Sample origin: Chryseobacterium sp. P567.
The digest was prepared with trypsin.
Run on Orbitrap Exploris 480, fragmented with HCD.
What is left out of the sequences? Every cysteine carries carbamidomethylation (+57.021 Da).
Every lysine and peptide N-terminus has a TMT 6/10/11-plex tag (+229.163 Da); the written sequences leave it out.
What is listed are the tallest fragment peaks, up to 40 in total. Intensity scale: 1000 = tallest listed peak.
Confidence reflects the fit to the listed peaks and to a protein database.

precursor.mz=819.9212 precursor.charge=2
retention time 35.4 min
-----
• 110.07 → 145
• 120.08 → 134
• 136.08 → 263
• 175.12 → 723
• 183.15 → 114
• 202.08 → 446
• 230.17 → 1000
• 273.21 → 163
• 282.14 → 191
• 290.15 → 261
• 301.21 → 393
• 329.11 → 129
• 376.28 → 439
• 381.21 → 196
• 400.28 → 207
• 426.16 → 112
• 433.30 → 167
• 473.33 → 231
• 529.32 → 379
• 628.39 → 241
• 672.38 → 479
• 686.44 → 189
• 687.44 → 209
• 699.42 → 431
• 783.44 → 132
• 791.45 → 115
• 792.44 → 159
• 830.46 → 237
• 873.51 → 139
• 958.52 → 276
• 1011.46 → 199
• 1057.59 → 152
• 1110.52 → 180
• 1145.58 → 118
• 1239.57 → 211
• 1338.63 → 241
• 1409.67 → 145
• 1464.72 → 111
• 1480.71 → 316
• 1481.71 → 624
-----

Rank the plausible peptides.
AVEVAMQVYEDR - 99%

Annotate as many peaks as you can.
175.12 (y1) | 290.15 (y2) | 1011.46 (y8) | 1110.52 (y9) | 1239.57 (y10) | 1338.63 (y11) | 301.21 (b1) | 400.28 (b2) | 529.32 (b3) | 628.39 (b4) | 699.42 (b5) | 830.46 (b6) | 958.52 (b7) | 1057.59 (b8) | 1464.72 (b11) | 273.21 (a1) | 136.08 (Y immonium) | 230.17 (intact tag)

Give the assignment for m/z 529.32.
That peak, m/z 529.32, is b3: the first 3 residues (AVE), charge 1+.

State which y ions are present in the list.
y1, y2, y8, y9, y10 and y11.

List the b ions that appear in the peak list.
b1, b2, b3, b4, b5, b6, b7, b8 and b11.